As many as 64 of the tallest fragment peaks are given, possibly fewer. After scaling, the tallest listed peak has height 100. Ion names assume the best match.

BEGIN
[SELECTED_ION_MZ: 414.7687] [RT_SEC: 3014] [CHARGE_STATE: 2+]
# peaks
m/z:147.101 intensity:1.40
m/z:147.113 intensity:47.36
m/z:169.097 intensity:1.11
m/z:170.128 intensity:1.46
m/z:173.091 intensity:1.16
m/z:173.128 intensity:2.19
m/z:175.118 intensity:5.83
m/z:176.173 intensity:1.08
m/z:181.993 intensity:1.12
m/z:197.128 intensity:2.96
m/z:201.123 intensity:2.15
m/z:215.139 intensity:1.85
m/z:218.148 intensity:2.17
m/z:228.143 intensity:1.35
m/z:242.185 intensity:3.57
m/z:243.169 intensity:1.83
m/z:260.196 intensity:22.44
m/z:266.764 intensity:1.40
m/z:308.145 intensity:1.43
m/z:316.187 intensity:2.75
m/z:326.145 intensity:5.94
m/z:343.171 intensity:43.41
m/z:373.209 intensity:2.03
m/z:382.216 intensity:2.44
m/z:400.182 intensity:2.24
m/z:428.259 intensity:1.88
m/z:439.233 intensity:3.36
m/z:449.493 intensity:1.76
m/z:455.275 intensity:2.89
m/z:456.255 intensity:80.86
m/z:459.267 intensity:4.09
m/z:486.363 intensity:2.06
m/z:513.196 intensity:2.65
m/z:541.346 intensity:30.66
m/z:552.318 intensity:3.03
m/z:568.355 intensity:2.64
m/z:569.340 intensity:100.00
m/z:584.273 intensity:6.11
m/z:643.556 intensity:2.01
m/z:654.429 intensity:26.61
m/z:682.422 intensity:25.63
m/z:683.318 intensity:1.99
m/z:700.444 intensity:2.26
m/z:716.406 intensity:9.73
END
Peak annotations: y1 at 147.11 | y2 at 260.20 | y4 at 486.36 | b2 at 228.14 | b3 at 343.17 | b4 at 456.26 | b5 at 569.34 | b6 at 682.42 | y2-18 at 242.19 | y2-17 at 243.17 | b3-17 at 326.15 | b4-17 at 439.23 | b5-17 at 552.32 | a4 at 428.26 | a5 at 541.35 | a6 at 654.43
Assignment: RADLILK
Certainty: 95%
Could also be: none
Chemical formula: C37H69N11O10
Mass error: -0.0 ppm
Matched intensity: 85%
Bonds covered: 5 of 6
Neutral mass: 827.523 Da

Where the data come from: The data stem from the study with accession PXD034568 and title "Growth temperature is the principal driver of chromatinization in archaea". Experimental condition: organism: Methanomassiliicoccus luminyensis; strain: DSM 25720; material: cells; extract: whole cell extract; time: 10 days growth. The digest was prepared with trypsin. Fragment spectra were generated by HCD and measured on Q Exactive.